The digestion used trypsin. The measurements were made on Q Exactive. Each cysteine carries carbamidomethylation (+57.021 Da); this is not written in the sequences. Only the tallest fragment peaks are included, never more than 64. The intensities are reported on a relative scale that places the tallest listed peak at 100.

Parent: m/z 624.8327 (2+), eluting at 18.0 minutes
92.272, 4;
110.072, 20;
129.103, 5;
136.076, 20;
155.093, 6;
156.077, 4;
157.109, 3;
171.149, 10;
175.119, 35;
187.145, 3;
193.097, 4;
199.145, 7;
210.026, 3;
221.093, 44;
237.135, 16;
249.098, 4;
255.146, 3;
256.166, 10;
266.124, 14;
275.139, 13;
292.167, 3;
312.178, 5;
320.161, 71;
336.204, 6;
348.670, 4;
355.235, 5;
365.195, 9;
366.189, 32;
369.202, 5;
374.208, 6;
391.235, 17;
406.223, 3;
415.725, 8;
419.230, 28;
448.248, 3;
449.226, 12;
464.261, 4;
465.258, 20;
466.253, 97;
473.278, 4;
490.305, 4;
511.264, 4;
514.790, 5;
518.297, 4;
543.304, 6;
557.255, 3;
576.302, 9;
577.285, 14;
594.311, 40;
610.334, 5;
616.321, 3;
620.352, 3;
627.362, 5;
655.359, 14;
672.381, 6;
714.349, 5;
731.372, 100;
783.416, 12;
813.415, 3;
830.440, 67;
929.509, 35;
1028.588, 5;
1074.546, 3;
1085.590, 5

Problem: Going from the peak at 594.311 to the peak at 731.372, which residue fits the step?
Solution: Gap 137.061: histidine (H), residue mass 137.059.

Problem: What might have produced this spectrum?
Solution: YGVVVHQPGHR, firm, 99%

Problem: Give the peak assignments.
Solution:
Imm-H: 110.072
Imm-Y: 136.076
y1-H2O: 157.109
internal-VV-CO: 171.149
y1: 175.119
a2: 193.097
internal-VV: 199.145
b2: 221.093
internal-VH: 237.135
internal-GVV: 256.166
internal-HQ: 266.124
a3: 292.167
y2: 312.178
b3: 320.161
internal-VVH: 336.204
internal-GVVV: 355.235
internal-VHQ: 365.195
y6++: 366.189
y3: 369.202
a4: 391.235
y7++: 415.725
b4: 419.230
y4-NH3: 449.226
internal-VVHQ: 464.261
y8++: 465.258
y4: 466.253
a5: 490.305
y9++: 514.790
b5: 518.297
y10++: 543.304
y5-NH3: 577.285
y5: 594.311
precursor-NH3++: 616.321
a6: 627.362
b6: 655.359
y6-NH3: 714.349
y6: 731.372
b7: 783.416
y7-NH3: 813.415
y7: 830.440
y8: 929.509
b10: 1074.546
y10: 1085.590